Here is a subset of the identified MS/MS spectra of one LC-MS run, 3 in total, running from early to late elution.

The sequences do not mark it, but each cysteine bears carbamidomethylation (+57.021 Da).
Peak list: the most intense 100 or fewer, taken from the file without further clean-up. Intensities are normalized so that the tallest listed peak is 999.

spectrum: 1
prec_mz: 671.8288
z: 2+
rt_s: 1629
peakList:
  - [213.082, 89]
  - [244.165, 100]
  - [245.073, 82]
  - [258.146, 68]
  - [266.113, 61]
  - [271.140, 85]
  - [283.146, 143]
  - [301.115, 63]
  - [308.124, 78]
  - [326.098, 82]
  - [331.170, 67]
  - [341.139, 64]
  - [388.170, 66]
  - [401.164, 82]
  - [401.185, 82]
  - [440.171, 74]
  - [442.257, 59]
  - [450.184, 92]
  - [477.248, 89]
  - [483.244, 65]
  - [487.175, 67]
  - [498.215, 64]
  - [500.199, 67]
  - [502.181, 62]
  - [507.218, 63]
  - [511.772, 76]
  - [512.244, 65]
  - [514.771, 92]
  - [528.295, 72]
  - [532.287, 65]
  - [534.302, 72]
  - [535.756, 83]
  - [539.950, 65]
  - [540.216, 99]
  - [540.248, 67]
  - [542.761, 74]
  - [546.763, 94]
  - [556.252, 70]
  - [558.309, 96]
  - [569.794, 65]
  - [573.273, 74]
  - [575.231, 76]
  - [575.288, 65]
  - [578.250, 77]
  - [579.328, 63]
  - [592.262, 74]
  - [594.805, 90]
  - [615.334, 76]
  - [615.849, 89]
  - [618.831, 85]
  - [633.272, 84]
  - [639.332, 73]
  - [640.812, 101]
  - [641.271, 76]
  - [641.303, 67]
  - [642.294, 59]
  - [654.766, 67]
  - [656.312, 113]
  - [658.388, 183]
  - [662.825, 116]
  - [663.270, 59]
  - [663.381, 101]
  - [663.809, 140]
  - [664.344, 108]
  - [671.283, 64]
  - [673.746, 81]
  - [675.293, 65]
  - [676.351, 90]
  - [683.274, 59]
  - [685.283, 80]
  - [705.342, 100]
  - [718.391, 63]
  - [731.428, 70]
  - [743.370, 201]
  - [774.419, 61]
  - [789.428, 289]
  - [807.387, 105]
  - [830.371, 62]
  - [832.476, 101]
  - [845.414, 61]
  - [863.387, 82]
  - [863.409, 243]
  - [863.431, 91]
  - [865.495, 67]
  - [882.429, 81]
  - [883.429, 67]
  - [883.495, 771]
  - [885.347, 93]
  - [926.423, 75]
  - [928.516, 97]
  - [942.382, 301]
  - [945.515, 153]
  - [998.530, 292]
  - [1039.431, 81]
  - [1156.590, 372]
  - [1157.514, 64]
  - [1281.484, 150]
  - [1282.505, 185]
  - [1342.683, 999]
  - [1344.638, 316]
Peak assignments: y6 658.39, y8 +PQ 883.50, y8^2 442.26, y9 +D 998.53, y11 +GT 1156.59, b7 685.28, b10 +GAL 926.42, y8-H2O 865.50, y11-H2O^2 569.79, p-H2O^2 662.83
Rank 1: DAGTDPQGALLER
Match confidence: 90%
Close rivals: n/a
Protein match: RNA polymerase ECF-type sigma factor (CCNA_03419, A0A0H3CC93) | Location: 93-105 | Protein's organism: Caulobacter vibrioides

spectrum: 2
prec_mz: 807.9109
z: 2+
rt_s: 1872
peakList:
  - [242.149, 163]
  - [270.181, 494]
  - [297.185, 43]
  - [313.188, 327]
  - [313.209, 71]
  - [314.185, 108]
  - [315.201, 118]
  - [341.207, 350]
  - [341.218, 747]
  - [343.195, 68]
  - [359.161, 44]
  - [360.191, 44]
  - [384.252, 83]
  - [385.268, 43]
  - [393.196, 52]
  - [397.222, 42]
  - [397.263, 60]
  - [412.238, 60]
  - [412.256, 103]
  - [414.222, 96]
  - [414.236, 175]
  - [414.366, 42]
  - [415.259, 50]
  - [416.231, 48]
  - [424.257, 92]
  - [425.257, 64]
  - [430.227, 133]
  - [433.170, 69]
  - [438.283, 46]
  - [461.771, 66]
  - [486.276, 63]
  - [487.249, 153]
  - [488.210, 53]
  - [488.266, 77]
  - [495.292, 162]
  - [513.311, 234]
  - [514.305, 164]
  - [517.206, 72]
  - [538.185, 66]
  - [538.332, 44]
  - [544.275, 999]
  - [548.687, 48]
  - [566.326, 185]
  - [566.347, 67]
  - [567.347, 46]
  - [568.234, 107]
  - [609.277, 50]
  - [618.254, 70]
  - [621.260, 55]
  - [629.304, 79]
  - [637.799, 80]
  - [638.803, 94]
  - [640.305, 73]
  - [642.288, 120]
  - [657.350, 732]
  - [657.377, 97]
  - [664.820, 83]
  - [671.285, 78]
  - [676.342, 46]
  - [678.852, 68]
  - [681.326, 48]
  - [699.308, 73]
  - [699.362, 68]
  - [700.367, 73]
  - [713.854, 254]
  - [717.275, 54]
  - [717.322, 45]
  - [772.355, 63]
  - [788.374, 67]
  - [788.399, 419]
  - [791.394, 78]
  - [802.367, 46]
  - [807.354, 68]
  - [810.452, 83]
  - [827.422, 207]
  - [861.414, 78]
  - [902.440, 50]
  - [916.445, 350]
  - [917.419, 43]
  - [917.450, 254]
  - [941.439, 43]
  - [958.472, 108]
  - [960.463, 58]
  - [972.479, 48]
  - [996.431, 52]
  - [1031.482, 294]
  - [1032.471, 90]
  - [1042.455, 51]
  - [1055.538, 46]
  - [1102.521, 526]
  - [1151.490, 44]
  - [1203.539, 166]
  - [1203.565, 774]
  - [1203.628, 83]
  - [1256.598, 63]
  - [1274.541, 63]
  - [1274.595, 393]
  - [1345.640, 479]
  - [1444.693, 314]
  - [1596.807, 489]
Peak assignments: y3 +PAK 315.20, y4 +D 430.23, y5 +G 487.25, y6 +G 544.28, y7 +I 657.35, y8 +M 788.40, y9 +Q 916.45, y10 +D 1031.48, y11 +A 1102.52, y12 +T 1203.57, y13 +A 1274.60, y13^2 637.80, y14 +A 1345.64, y15 +V 1444.69, b3 +AVV 270.18, b4 +A 341.22, b5 +A 412.26, b6 +T 513.31, b8 +AD 699.36, b9 +Q 827.42, b10 +M 958.47, y13-H2O 1256.60, y13-NH3^2 629.30, y14-NH3^2 664.82, y15-H2O^2 713.85, b6-H2O 495.29, b7-H2O 566.33, b10-NH3 941.44, internal VAA 242.15, internal VAAT 343.20, y9 isotope 917.45
Rank 1: AVVAATADQMIGGDPAK
Match confidence: 99%
Close rivals: n/a
Protein match: Pilus assembly protein CpaB (cpaB, A0A0H3CC71) | Location: 105-121 | Protein's organism: Caulobacter vibrioides

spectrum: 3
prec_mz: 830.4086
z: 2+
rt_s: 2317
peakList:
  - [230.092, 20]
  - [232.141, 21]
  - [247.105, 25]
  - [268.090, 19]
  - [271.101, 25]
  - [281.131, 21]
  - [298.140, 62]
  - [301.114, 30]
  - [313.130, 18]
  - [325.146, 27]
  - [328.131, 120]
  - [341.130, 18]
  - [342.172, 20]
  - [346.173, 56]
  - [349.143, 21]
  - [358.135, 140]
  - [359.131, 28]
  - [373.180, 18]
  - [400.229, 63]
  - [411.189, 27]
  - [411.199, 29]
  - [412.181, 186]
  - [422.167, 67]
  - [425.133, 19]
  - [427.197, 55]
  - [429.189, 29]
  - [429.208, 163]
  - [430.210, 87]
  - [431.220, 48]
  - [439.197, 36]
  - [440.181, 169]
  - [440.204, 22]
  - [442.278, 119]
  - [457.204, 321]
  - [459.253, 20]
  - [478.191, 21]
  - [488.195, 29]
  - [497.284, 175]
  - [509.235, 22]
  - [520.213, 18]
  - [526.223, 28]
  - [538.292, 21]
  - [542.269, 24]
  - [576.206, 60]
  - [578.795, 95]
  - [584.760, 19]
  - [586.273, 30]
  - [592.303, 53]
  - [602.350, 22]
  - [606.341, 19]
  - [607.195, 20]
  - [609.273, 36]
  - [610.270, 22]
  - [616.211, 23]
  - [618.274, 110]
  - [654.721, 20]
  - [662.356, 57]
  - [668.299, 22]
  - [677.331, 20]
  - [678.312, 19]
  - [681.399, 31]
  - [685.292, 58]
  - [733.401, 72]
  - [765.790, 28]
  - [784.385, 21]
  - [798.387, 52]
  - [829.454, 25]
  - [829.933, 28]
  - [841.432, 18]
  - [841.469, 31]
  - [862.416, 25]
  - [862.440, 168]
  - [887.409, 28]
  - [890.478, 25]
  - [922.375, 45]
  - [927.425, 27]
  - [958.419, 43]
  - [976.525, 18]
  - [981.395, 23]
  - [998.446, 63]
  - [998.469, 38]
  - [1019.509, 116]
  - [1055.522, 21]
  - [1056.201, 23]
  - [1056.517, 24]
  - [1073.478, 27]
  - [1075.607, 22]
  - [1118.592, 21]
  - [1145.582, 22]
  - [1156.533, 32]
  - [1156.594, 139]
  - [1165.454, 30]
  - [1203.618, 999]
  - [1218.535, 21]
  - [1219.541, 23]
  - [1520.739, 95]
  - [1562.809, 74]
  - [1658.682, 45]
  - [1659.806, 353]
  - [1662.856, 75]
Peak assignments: y4 442.28, y6 +GY 662.36, y7 +A 733.40, y8 +E 862.44, y11 +PML 1203.62, b4 358.14, b5 +V 457.20, b7 +PM 685.29, b8 +L 798.39, b9 +E 927.43, b10 +A 998.47, b12 +GY 1218.54, b5-H2O 439.20, b5-NH3 440.18, a5 429.21, p 1659.81, internal GDQ 301.11, a5 isotope 430.21, b5-H2O isotope 440.20, b12 isotope 1219.54
Rank 1: GGDQVPMLEAGYPAVR
Match confidence: 90%
Close rivals: n/a
Protein match: M28 Zn-Peptidase (CCNA_00933, A0A0H3C4Z2) | Location: 299-314 | Protein's organism: Caulobacter vibrioides

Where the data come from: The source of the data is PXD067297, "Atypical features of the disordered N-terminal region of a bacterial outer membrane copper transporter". Sample from Caulobacter vibrioides NA1000. The sample: strain: NA1000; medium: PYE. Cleaved with trypsin. Which instrument? timsTOF Pro.